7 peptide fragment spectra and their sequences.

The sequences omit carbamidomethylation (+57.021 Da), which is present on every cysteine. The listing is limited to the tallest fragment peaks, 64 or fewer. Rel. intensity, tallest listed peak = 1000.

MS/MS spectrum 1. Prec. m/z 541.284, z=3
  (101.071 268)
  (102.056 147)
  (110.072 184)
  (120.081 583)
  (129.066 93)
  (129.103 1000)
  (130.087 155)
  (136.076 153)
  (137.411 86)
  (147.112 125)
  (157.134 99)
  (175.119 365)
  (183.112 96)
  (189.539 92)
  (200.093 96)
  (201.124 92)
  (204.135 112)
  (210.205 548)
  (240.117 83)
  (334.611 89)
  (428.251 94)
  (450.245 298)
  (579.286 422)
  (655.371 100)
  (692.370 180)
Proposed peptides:
- KALDLNM(+15.99)QLEFQR (0.99)
Assigned peaks: 101.071: immonium Q, 102.056: immonium E, 120.081: immonium F, 175.119: y1, 183.112: b2-NH3, 428.251: b4, 450.245: y3, 579.286: y4, 655.371: b6, 692.370: y5

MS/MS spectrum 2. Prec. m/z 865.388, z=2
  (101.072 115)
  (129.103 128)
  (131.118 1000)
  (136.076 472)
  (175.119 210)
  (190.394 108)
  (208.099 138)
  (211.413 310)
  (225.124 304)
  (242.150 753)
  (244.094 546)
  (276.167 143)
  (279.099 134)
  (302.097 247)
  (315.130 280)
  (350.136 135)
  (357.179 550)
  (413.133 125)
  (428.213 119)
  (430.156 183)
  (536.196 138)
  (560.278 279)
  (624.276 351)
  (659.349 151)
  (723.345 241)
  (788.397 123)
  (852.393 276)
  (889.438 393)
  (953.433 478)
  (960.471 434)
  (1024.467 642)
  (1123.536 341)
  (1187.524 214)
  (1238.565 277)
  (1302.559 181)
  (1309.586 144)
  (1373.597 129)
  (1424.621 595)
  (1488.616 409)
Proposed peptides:
- IQDADYATEVSNM(+15.99)TR (0.99)
Assigned peaks: 101.072: immonium Q, 136.076: immonium Y, 175.119: y1, 225.124: b2-NH3, 242.150: b2, 244.094: int QD, 276.167: y2, 279.099: int DY, 302.097: int DAD, 315.130: int QDA, 350.136: int ADY, 357.179: b3, 428.213: b4, 430.156: int QDAD, 560.278: y5-CH4SO, 624.276: y5, 659.349: y6-CH4SO, 723.345: y6, 852.393: y7, 889.438: y8-CH4SO, 953.433: y8, 960.471: y9-CH4SO, 1024.467: y9, 1123.536: y10-CH4SO, 1187.524: y10, 1238.565: y11-CH4SO, 1302.559: y11, 1373.597: y12, 1424.621: y13-CH4SO, 1488.616: y13

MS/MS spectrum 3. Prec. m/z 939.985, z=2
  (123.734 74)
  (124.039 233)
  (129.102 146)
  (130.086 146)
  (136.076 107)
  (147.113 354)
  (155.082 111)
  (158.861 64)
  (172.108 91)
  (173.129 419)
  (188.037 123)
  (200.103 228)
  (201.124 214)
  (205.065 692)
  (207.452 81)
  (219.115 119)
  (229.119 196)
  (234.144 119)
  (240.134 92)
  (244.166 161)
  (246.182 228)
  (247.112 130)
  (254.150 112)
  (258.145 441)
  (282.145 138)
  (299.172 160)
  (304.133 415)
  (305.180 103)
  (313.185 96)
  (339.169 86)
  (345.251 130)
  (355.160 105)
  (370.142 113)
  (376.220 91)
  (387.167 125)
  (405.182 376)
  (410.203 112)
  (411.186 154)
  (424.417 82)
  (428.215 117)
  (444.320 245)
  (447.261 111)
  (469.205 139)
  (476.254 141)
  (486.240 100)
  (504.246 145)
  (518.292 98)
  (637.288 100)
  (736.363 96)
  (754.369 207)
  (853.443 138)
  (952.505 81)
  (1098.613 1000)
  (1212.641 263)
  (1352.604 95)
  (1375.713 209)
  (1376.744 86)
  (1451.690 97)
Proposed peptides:
- TVGM(+15.99)VYNPGEANSVVVVK (0.99)
Assigned peaks: 129.102: y1-H2O, 130.086: y1-NH3, 136.076: immonium Y, 147.113: y1, 155.082: int PG, 173.129: a2, 201.124: b2, 205.065: int GM(+15.99), 219.115: int M(+15.99)V-CO, 240.134: b3-H2O, 246.182: y2, 247.112: int M(+15.99)V, 258.145: b3, 304.133: int VGM(+15.99), 345.251: y3, 355.160: int PGEA, 387.167: b4-H2O, 405.182: b4, 444.320: y4, 469.205: int PGEAN, 476.254: a5, 486.240: b5-H2O, 504.246: b5, 1098.613: y11, 1212.641: y12, 1375.713: y13

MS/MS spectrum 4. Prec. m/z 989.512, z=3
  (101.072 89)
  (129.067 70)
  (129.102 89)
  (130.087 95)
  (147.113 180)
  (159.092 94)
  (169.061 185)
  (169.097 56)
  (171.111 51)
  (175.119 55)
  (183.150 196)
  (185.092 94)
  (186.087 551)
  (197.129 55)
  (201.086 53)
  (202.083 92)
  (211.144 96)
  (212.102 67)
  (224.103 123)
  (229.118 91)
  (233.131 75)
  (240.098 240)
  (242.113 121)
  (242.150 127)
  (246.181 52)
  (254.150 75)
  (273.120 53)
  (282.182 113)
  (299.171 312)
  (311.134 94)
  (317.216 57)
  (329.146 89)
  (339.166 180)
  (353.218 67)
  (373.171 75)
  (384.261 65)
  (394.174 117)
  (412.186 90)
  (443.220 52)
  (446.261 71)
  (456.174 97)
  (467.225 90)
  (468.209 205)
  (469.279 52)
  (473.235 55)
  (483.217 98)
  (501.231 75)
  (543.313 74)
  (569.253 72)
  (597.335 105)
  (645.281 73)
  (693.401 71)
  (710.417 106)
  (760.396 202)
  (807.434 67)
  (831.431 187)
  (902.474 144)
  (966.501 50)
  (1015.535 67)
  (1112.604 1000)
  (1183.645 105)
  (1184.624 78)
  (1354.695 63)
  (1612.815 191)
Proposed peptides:
- GQLQGLIDSAVSNAPSGSTAPLAAWQEAVK (0.90)
Assigned peaks: 101.072: immonium Q, 129.102: y1-H2O, 130.087: y1-NH3, 147.113: y1, 159.092: immonium W, 169.061: b2-NH3, 169.097: int AP, 171.111: int GL, 183.150: int PL-CO, 185.092: int PS, 186.087: b2, 201.086: int EA, 202.083: int SN, 211.144: int PL, 224.103: int PSG-H2O, 229.118: int ID, 242.113: int PSG, 242.150: int QL, 246.181: y2, 273.120: int SNA, 282.182: int APL, 299.171: b3, 311.134: int QEA-H2O, 317.216: y3, 329.146: int QEA, 353.218: int APLA, 373.171: int DSAV, 443.220: y8-NH3²⁺, 446.261: y4, 467.225: b5-NH3, 501.231: int PSGSTA, 597.335: b6, 693.401: b7-NH3, 710.417: b7, 760.396: y6, 807.434: b8-H2O, 831.431: y7, 902.474: y8, 966.501: b10-NH3, 1112.604: y10, 1183.645: y11, 1354.695: b14, 1612.815: y16

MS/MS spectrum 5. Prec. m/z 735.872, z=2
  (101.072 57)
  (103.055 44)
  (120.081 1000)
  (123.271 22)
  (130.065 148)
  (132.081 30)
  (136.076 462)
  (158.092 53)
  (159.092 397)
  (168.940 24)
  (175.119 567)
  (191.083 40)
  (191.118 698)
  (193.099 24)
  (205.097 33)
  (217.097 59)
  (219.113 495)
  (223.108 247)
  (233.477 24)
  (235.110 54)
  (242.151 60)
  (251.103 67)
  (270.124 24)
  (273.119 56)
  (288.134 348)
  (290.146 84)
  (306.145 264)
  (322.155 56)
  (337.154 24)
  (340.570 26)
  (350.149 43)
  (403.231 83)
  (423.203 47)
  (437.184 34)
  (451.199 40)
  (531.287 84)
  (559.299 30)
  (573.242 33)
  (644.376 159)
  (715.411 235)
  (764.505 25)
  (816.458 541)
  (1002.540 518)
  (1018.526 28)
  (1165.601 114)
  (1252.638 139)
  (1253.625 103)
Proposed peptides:
- AFSYWTALQIDR (0.99)
Assigned peaks: 101.072: immonium Q, 120.081: immonium F, 136.076: immonium Y, 158.092: y1-NH3, 159.092: immonium W, 175.119: y1, 191.118: a2, 217.097: int FS-H2O, 219.113: b2, 223.108: int SY-CO, 235.110: int FS, 242.151: int LQ, 251.103: int SY, 273.119: y2-NH3, 288.134: b3-H2O, 290.146: y2, 306.145: b3, 322.155: int YW-CO, 350.149: int YW, 403.231: y3, 437.184: int SYW, 451.199: b4-H2O, 531.287: y4, 644.376: y5, 715.411: y6, 816.458: y7, 1002.540: y8, 1165.601: y9, 1252.638: y10

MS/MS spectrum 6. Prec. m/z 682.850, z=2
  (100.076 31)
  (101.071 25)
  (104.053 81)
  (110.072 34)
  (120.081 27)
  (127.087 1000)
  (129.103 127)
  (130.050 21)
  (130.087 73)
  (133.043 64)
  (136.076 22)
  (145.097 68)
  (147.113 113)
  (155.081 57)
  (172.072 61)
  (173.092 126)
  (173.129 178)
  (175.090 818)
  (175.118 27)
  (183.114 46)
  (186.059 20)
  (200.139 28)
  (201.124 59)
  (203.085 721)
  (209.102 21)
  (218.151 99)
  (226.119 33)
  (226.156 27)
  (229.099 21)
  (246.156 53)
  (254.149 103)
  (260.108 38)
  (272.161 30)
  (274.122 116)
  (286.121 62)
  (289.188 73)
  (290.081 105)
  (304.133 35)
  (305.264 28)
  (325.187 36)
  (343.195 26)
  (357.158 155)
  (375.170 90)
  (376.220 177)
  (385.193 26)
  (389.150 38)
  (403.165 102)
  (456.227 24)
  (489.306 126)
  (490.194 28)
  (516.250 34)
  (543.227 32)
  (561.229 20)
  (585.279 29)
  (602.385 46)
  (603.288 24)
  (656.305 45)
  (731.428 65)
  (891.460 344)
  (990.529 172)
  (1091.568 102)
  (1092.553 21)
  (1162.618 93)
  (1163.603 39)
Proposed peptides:
- AMATVCEILSAAK (0.99)
Assigned peaks: 104.053: immonium M, 129.103: y1-H2O, 130.087: y1-NH3, 133.043: immonium C(cam), 145.097: int AT-CO, 147.113: y1, 155.081: int AT-H2O, 173.092: int AT, 175.090: a2, 200.139: y2-H2O, 201.124: y2-NH3, 203.085: b2, 218.151: y2, 260.108: int VC, 272.161: y3-NH3, 274.122: b3, 286.121: int MAT-H2O, 289.188: y3, 290.081: int CE, 304.133: int MAT, 343.195: int LSAA, 357.158: b4-H2O, 375.170: b4, 376.220: y4, 389.150: int VCE, 403.165: int CEI, 456.227: b5-H2O, 489.306: y5, 490.194: int TVCE, 516.250: int CEIL, 602.385: y6, 731.428: y7, 891.460: y8, 990.529: y9, 1091.568: y10, 1162.618: y11

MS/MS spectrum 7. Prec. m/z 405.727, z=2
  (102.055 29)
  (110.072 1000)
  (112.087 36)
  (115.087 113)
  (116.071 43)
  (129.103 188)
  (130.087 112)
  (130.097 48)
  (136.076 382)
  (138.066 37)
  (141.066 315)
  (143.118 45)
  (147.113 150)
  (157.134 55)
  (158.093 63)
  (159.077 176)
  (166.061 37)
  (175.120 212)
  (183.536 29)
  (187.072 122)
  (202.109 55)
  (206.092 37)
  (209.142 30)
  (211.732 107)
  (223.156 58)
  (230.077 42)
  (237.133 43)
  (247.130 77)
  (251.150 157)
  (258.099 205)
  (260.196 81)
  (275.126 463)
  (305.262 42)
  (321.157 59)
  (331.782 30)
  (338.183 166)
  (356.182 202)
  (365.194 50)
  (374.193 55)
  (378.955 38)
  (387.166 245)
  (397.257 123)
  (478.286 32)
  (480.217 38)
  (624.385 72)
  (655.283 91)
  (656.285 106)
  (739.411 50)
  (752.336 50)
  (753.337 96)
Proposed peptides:
- ADNIHLK (0.95)
Assigned peaks: 110.072: immonium H, 129.103: y1-H2O, 130.087: y1-NH3, 147.113: y1, 159.077: a2, 187.072: b2, 260.196: y2, 365.194: int NIH, 397.257: y3, 480.217: int DNIH, 624.385: y5, 739.411: y6

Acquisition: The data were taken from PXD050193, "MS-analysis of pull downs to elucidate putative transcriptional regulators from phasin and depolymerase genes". Organism(s): Cupriavidus necator H16. Biotinylated promoter DNA on streptavidin magnetic beads pulled down proteins from French-press lysates. Eluates were separated by SDS-PAGE, then in-gel reduced, alkylated and trypsin-digested, and desalted on C18 StageTips. Analysis used a 50 cm C18 nanoLC column on a Q Exactive HF, DDA top10 HCD. The protease used was trypsin. Mass spectrometer: Q Exactive HF. Charge deconvolution was applied to those fragments whose charge was readable.